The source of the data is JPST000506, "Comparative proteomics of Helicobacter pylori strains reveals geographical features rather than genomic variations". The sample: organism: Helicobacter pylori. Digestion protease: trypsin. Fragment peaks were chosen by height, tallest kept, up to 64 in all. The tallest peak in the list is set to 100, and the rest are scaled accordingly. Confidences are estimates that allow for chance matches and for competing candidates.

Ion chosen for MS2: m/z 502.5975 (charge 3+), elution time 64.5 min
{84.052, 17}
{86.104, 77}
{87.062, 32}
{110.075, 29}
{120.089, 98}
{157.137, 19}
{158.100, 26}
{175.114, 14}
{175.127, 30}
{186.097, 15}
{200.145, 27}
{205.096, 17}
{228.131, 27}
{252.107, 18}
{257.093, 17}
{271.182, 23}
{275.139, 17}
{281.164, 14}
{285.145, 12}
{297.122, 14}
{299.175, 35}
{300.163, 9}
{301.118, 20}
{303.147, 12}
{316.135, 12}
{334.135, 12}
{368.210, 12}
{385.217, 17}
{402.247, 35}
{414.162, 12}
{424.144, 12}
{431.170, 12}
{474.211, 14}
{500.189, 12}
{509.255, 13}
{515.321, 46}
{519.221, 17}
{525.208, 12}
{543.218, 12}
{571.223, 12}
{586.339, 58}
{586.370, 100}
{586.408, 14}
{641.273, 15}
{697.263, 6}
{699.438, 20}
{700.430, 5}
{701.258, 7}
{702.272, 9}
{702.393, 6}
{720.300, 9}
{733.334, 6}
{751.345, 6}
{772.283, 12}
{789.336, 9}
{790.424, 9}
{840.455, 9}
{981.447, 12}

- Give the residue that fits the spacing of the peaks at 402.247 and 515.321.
  Peak-to-peak difference 113.074; matches leucine or isoleucine (L/I), residue mass 113.084.

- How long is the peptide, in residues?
  It has 14 residues.

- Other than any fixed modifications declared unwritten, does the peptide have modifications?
  No, none to report.

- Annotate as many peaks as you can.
  y1 +R at 175.114, y3 +NL at 402.247, y4 +L at 515.321, y5 +A at 586.370, y6 +L at 699.438, b2 +FG at 205.096, b3 +E at 334.135, b5 +NA at 519.221, b7 +SN at 720.300, y2-17 at 271.182, y3-17 at 385.217, b3-18 at 316.135, b4-17 at 431.170, b7-18 at 702.272, b8-18 at 789.336, internal ALN at 299.175, internal GEN at 301.118, y6 M+1 at 700.430

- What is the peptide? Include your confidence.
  {"FGENASNSLALNLR": "very high"}

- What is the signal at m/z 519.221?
  The signal at m/z 519.221 corresponds to b5, namely the first 5 residues (FGENA), charge 1+.

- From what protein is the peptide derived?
  tRNA uridine 5-carboxymethylaminomethyl modification enzyme MnmG (mnmG, P56138, Helicobacter pylori), residues 173 to 186.